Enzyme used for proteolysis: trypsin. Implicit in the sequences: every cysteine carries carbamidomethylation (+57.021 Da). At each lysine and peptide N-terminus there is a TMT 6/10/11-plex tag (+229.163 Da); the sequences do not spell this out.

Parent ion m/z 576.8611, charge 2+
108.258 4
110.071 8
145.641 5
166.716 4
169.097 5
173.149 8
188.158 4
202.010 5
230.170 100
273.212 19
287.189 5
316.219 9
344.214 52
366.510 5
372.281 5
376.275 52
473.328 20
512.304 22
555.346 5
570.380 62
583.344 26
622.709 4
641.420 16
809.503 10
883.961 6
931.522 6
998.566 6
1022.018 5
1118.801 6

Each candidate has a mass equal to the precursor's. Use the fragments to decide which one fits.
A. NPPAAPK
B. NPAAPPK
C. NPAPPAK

Option B. Matched b and y fragment ions: 4 for A, 8 for B and 5 for C.

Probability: 99%
Matched peaks: 169.097 int(PA), 230.170 cleaved tag, 316.219 a1, 344.214 b1, 376.275 y1, 473.328 y2, 512.304 b3, 555.346 a4, 570.380 y3, 583.344 b4, 641.420 y4, 809.503 y6